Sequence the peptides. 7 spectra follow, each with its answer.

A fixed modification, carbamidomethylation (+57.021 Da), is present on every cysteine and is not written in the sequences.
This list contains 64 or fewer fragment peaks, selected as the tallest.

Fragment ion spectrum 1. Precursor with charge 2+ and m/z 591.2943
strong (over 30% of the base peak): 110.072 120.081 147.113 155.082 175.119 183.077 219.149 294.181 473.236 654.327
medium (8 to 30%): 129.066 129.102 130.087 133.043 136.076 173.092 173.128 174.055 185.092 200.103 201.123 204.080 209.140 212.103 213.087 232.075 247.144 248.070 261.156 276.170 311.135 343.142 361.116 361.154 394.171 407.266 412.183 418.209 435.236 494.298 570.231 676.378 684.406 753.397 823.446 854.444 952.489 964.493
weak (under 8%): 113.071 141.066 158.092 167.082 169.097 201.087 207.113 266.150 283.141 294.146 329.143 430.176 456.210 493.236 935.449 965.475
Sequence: FVAYIDPDNK (90%)
Precursor error: -2.0 ppm
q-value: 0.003
Fragment annotation: 120.081 Imm-F, 129.102 y1-H2O+, 130.087 y1-NH3+, 136.076 Imm-Y, 147.113 y1+, 219.149 a2+, 247.144 b2+, 261.156 y2+, 456.210 y4-NH3+, 473.236 y4+, 935.449 y8+

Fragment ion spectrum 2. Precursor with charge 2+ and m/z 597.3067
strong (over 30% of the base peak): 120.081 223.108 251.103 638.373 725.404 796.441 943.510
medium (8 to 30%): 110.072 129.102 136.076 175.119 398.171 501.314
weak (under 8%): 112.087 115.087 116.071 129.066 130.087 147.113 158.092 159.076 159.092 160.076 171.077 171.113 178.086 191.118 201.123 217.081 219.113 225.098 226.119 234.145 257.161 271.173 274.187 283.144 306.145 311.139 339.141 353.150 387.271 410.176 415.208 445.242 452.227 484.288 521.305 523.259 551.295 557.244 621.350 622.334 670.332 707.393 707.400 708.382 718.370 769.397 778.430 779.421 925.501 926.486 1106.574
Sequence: SYFASHNLVR (99%)
Precursor error: -0.0 ppm
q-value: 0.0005
Fragment annotation: 110.072 Imm-H, 112.087 Imm-R-NH3, 120.081 Imm-F, 136.076 Imm-Y, 158.092 y1-NH3+, 159.076 int. AS, 175.119 y1+, 191.118 int. FA-CO, 219.113 int. FA, 223.108 a2+, 225.098 int. SH, 251.103 b2+, 257.161 y2-NH3+, 274.187 y2+, 283.144 int. YF-CO, 306.145 int. FAS, 311.139 int. YF, 339.141 int. SHN, 387.271 y3+, 398.171 b3+, 410.176 int. ASHN, 452.227 int. SHNL, 484.288 y4-NH3+, 501.314 y4+, 621.350 y5-NH3+, 638.373 y5+, 707.393 y6-H2O+, 708.382 y6-NH3+, 725.404 y6+, 778.430 y7-H2O+, 779.421 y7-NH3+, 796.441 y7+, 925.501 y8-H2O+, 926.486 y8-NH3+, 943.510 y8+, 1106.574 y9+

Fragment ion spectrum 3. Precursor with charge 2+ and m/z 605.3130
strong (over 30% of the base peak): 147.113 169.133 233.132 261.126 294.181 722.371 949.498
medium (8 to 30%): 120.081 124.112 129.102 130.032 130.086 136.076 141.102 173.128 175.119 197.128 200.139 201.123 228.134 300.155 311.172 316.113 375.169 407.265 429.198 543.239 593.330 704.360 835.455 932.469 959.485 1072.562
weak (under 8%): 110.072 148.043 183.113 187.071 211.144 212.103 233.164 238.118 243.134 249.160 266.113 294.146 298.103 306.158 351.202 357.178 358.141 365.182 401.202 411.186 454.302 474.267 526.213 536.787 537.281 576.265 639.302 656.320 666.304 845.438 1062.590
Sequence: M(ox)LNIEGELFK (99%)
Precursor error: +0.3 ppm
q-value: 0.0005
Fragment annotation: 120.081 Imm-F, 129.102 y1-H2O+, 130.086 y1-NH3+, 147.113 y1+, 187.071 int. EG, 197.128 b2-CH4SO+, 200.139 int. LN-CO, 228.134 int. LN, 233.132 a2+, 243.134 int. IE, 261.126 b2+, 294.181 y2+, 298.103 int. EGE-H2O, 300.155 int. IEG, 311.172 b3-CH4SO+, 316.113 int. EGE, 357.178 int. NIE, 358.141 b3-NH3+, 375.169 b3+, 407.265 y3+, 429.198 int. IEGE, 593.330 y5+, 704.360 y6-H2O+, 722.371 y6+, 835.455 y7+, 932.469 y8-NH3+, 949.498 y8+, 1062.590 y9+

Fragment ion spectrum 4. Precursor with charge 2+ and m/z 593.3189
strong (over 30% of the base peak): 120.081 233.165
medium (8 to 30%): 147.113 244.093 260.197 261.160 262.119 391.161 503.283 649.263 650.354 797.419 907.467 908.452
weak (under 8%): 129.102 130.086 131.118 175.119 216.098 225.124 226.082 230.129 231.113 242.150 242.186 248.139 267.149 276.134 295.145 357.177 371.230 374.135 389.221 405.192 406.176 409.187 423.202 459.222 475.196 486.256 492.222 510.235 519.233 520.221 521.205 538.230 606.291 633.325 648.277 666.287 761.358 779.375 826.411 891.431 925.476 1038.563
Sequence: FLQFFNELK (99%)
Precursor error: +0.2 ppm
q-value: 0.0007
Fragment annotation: 120.081 Imm-F, 129.102 y1-H2O+, 130.086 y1-NH3+, 147.113 y1+, 216.098 int. NE-CO, 226.082 int. NE-H2O, 233.165 a2+, 242.150 int. LQ, 242.186 y2-H2O+, 244.093 int. NE, 248.139 int. QF-CO, 260.197 y2+, 261.160 b2+, 262.119 int. FN, 267.149 int. FF-CO, 276.134 int. QF, 295.145 int. FF, 357.177 int. NEL, 371.230 y3-H2O+, 389.221 b3+, 391.161 int. FNE, 409.187 int. FFN, 423.202 int. QFF, 486.256 y4-NH3+, 503.283 y4+, 538.230 int. FFNE, 633.325 y5-NH3+, 650.354 y5+, 797.419 y6+, 907.467 y7-H2O+, 908.452 y7-NH3+, 925.476 y7+, 1038.563 y8+

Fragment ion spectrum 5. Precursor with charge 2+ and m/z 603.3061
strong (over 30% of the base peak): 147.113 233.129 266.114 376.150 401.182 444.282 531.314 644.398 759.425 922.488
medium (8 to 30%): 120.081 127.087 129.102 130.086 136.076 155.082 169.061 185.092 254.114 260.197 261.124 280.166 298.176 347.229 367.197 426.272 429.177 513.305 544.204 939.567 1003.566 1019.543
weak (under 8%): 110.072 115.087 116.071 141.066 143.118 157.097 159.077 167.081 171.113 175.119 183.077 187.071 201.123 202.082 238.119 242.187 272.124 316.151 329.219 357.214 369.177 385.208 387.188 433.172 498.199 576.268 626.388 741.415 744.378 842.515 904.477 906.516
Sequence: EGPYDLSPSLK (99%)
Precursor error: +0.1 ppm
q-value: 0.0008
Fragment annotation: 127.087 int. GP-CO, 129.102 y1-H2O+, 130.086 y1-NH3+, 136.076 Imm-Y, 147.113 y1+, 155.082 int. GP, 157.097 int. SP-CO, 159.077 a2+, 167.081 int. SP-H2O, 169.061 b2-H2O+, 185.092 int. SP, 187.071 b2+, 201.123 int. LS, 233.129 int. PY-CO, 242.187 y2-H2O+, 254.114 int. SPS-H2O, 260.197 y2+, 261.124 int. PY, 266.114 b3-H2O+, 272.124 int. SPS, 280.166 int. LSP-H2O, 298.176 int. LSP, 316.151 int. DLS, 329.219 y3-H2O+, 347.229 y3+, 376.150 int. PYD, 385.208 int. LSPS, 426.272 y4-H2O+, 429.177 b4-H2O+, 433.172 int. GPYD, 444.282 y4+, 513.305 y5-H2O+, 531.314 y5+, 544.204 b5-H2O+, 576.268 int. PYDLS, 626.388 y6-H2O+, 644.398 y6+, 741.415 y7-H2O+, 759.425 y7+, 904.477 y8-H2O+, 922.488 y8+, 1019.543 y9+

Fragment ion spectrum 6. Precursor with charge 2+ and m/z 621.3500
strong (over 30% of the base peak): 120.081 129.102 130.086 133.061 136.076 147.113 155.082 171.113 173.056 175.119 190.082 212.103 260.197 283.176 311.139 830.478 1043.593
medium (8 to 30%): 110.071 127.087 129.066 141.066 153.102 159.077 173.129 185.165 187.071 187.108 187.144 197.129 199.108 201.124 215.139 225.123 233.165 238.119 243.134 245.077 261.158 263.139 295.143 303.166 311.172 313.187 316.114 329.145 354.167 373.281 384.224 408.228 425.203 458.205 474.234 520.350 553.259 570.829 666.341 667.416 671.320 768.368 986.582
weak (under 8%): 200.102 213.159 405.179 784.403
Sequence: TPGGVYFFLLK (99%)
Precursor error: -0.1 ppm
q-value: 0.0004
Source protein: Phosphorylated adapter RNA export protein (LOC118266019, A0A2H1VB50)
Fragment annotation: 120.081 Imm-F, 127.087 int. PG-CO, 129.102 y1-H2O+, 130.086 y1-NH3+, 136.076 Imm-Y, 147.113 y1+, 155.082 int. PG, 171.113 a2+, 199.108 b2+, 212.103 int. PGG, 233.165 int. FL-CO, 238.119 b3-H2O+, 260.197 y2+, 261.158 int. FL, 263.139 int. VY, 295.143 b4-H2O+, 311.139 int. YF, 311.172 int. PGGV, 373.281 y3+, 408.228 int. FFL, 458.205 int. YFF, 474.234 int. PGGVY, 520.350 y4+, 570.829 y10++, 667.416 y5+, 830.478 y6+, 1043.593 y9+

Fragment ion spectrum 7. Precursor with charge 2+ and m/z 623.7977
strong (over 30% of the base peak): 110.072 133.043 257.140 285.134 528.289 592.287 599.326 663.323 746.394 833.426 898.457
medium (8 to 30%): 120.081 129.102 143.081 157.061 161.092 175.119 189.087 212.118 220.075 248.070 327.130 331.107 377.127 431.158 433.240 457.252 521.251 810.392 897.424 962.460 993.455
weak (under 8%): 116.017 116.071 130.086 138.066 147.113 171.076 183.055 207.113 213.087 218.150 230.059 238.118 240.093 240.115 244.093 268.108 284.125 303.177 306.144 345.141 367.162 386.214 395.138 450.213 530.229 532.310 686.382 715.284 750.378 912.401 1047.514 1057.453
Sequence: HFPDAM(ox)VSQAK (99%)
Precursor error: -0.3 ppm
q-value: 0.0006
Fragment annotation: 110.072 Imm-H, 120.081 Imm-F, 129.102 y1-H2O+, 130.086 y1-NH3+, 147.113 y1+, 218.150 y2+, 257.140 a2+, 284.125 int. PDA, 285.134 b2+, 431.158 int. PDAM(ox), 433.240 y4+, 530.229 int. PDAM(ox)V, 532.310 y5+, 686.382 y7-CH4SO+, 715.284 b6+, 750.378 y7+, 898.457 y9-CH4SO+, 962.460 y9+

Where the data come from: The study's record names Spodoptera frugiperda and Trichoplusia ni. The digestion used trypsin. Fragments with a clear isotope pattern were recalculated as singly charged ions.